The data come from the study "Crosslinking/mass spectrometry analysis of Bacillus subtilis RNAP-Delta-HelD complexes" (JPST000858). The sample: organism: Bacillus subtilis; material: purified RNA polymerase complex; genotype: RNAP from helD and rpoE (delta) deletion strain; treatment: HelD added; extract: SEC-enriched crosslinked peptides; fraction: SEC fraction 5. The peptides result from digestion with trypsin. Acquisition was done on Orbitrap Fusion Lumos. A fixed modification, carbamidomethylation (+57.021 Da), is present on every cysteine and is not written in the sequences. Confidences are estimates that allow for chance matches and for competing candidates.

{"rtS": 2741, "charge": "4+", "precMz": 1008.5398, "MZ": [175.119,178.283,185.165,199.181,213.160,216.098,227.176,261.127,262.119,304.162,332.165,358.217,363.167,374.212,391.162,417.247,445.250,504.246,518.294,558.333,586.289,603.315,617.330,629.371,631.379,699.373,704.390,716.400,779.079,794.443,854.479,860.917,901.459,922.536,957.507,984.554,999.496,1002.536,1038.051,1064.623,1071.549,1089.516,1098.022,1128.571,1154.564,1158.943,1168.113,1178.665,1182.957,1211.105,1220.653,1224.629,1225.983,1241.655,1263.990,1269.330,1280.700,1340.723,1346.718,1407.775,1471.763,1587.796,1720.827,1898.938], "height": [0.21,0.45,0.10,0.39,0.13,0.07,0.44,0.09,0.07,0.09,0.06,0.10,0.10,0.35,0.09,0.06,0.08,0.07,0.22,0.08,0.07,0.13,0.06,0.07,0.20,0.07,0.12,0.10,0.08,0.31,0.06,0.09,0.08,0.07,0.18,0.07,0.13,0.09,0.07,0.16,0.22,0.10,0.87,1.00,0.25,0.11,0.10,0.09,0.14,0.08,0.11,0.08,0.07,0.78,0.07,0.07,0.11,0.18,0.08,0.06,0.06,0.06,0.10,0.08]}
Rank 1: LLM(+15.99)LAAQNILNPKDGKPVVTPSQDMVLGNYYLTLER
Probability: 0.50
Runners-up: ILM(+15.99)LAAQNILNPKDGKPVVTPSQDMVLGNYYLTLER [0.50]
Mass alone cannot separate the I and L versions.
Measured neutral mass: 4030.130 Da
Peak assignments, assuming the first: 175.12 = y1, 185.17 = internal VL-CO, 199.18 = a2, 213.16 = internal VL, 216.10 = internal SQ, 227.18 = b2, 261.13 = internal LM(+15.99), 304.16 = y2, 332.17 = internal M(+15.99)LA, 374.21 = b3, 417.25 = y3, 445.25 = internal LM(+15.99)LA, 518.29 = y4, 558.33 = b5, 629.37 = b6, 631.38 = y5, 794.44 = y6, 957.51 = y7, 984.55 = b9, 1071.55 = y8, 1128.57 = y9, 1224.63 = y10-NH3, 1241.66 = y10, 1280.70 = b24^2, 1340.72 = y11, 1471.76 = y12, 1898.94 = y16